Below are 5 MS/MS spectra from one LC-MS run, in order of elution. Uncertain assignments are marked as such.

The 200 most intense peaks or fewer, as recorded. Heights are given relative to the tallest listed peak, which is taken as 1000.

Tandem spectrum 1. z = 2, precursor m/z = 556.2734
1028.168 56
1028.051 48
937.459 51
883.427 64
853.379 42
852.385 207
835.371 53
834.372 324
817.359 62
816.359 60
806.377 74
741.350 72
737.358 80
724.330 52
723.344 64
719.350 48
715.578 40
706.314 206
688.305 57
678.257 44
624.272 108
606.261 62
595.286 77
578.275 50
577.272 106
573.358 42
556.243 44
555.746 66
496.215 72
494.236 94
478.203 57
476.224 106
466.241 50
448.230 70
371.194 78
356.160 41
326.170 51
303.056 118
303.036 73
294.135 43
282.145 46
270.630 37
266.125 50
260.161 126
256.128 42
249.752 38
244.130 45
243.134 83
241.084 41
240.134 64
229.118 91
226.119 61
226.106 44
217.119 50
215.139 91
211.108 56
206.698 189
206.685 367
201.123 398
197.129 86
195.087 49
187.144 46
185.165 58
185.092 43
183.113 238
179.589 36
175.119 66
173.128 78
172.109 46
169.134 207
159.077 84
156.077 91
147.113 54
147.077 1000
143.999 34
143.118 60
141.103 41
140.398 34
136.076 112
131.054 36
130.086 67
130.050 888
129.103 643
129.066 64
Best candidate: EVAGHTEQLQ
Estimated probability: 99%
Other contenders: nothing close
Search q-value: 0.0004
Neutral mass: 1110.532 Da
Peak assignments: 147.077 is y1; 260.161 is y2; 883.427 is y8; 229.118 is b2; 494.236 is b5; 595.286 is b6; 724.330 is b7; 852.385 is b8; 129.066 is y1-H2O; 130.050 is y1-NH3; 243.134 is y2-NH3; 371.194 is y3-NH3; 737.358 is y6-H2O; 211.108 is b2-H2O; 282.145 is b3-H2O; 476.224 is b5-H2O; 577.272 is b6-H2O; 706.314 is b7-H2O; 834.372 is b8-H2O; 201.123 is a2; 466.241 is a5; 195.087 is internal-GH; 266.125 is internal-AGH; 496.215 is internal-HTEQ; 131.054 is y1-NH3 isotope; 578.275 is b6-H2O isotope; 835.371 is b8-H2O isotope

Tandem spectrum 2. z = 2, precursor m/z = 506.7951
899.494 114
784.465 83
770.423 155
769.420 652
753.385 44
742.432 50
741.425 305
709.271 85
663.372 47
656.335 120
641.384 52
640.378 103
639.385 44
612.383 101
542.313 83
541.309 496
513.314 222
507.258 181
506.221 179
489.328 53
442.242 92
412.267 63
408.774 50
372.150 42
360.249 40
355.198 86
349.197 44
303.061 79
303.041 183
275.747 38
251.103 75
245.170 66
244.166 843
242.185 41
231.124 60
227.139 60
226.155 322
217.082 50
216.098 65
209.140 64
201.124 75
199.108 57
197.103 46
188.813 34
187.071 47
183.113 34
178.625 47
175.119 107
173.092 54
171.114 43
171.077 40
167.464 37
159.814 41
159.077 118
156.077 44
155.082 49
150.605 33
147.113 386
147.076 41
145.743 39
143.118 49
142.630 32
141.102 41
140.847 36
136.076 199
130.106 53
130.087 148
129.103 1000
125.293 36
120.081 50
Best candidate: IDGRVVEPK
Estimated probability: 98%
Other contenders: nothing close
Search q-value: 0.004
Neutral mass: 1011.576 Da
Peak assignments: 147.113 is y1; 244.166 is y2; 784.465 is y7; 899.494 is y8; 442.242 is b4; 541.309 is b5; 640.378 is b6; 769.420 is b7; 129.103 is y1-H2O; 130.087 is y1-NH3; 226.155 is y2-H2O; 227.139 is y2-NH3; 355.198 is y3-H2O; 201.124 is a2; 513.314 is a5; 612.383 is a6; 741.425 is a7; 412.267 is internal-GRVV; 130.106 is y1-H2O isotope; 245.170 is y2 isotope; 542.313 is b5 isotope; 641.384 is b6 isotope; 742.432 is a7 isotope; 770.423 is b7 isotope

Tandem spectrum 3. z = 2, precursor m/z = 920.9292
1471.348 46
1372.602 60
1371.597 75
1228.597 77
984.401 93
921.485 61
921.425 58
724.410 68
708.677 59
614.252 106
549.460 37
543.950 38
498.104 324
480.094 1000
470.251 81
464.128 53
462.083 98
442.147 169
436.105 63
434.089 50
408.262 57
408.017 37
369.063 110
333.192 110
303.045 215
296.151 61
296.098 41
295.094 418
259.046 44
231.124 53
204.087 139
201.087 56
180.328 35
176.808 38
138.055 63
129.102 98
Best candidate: (+42.01)-ADNRDPASDQMKHWK
Estimated probability: 30%
Other contenders: none of these, probability 70%
Neutral mass: 1839.844 Da
Peak assignments: 333.192 is y2; 470.251 is y3; 614.252 is b5; 984.401 is b9; 1371.597 is b12; 129.102 is y1-H2O; 201.087 is a2; 1372.602 is b12 isotope

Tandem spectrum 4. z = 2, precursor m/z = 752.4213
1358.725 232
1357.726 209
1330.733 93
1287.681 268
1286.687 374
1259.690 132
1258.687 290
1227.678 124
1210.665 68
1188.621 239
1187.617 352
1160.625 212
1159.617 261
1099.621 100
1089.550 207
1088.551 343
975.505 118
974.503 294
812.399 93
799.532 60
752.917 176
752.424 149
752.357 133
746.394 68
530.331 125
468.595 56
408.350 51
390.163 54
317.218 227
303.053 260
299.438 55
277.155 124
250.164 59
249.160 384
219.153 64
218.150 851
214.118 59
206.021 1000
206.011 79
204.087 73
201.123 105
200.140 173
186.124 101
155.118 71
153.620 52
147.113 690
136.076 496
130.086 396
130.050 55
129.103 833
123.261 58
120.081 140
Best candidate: YLQGQRLDNVVAK
Estimated probability: 99%
Other contenders: nothing close
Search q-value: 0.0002
Neutral mass: 1502.828 Da
Peak assignments: 147.113 is y1; 218.150 is y2; 317.218 is y3; 530.331 is y5; 1099.621 is y10; 1227.678 is y11; 277.155 is b2; 746.394 is b6; 974.503 is b8; 1088.551 is b9; 1187.617 is b10; 1286.687 is b11; 1357.726 is b12; 129.103 is y1-H2O; 130.086 is y1-NH3; 200.140 is y2-H2O; 201.123 is y2-NH3; 1210.665 is y11-NH3; 249.160 is a2; 1159.617 is a10; 1258.687 is a11; 186.124 is internal-NV-CO; 214.118 is internal-NV; 136.076 is imm Y; 219.153 is y2 isotope; 250.164 is a2 isotope; 975.505 is b8 isotope; 1089.550 is b9 isotope; 1160.625 is a10 isotope; 1188.621 is b10 isotope; 1259.690 is a11 isotope; 1287.681 is b11 isotope; 1358.725 is b12 isotope

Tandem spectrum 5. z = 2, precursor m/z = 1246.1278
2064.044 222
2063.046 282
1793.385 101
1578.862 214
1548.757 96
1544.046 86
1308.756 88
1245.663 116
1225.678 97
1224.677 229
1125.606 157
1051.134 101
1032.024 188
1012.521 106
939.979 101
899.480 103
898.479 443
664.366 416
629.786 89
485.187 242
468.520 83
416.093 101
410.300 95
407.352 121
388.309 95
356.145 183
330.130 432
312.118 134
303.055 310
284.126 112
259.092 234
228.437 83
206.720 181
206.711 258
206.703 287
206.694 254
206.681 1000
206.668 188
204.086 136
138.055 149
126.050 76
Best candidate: EEAVPEEEGPTVVLNPHPSLGYK
Estimated probability: 90%
Other contenders: nothing close
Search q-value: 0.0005
Neutral mass: 2490.241 Da
Peak assignments: 664.366 is y6; 898.479 is y8; 1012.521 is y9; 1125.606 is y10; 1224.677 is y11; 1578.862 is y15; 2063.046 is y19; 1032.024 is y19 2+; 259.092 is b2; 330.130 is b3; 312.118 is b3-H2O; 284.126 is internal-EGP; 356.145 is internal-PEE; 485.187 is internal-PEEE; 899.480 is y8 isotope; 1225.678 is y11 isotope; 2064.044 is y19 isotope

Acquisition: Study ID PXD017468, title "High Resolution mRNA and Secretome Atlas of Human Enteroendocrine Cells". Sample origin: Homo sapiens. Human gut organoids were induced to form enteroendocrine cells by transient NEUROG3 expression to map the hormones and peptides these cells secrete. Conditioned media from forskolin-stimulated organoids were split by a 10 kDa filter, and the endogenous peptide filtrate was analysed by LC-MS. Ileal enteroendocrine organoid secretomes are compared with control organoids in triplicate. Sample details: material: organoid conditioned medium; treatment: forskolin; dose: 10 µM; time: 24 h secretion after 5 days differentiation; extract: 10 kDa filtrate, endogenous peptides. The digesting enzyme was trypsin. The instrument was Q Exactive HF, and the fragmentation method was HCD.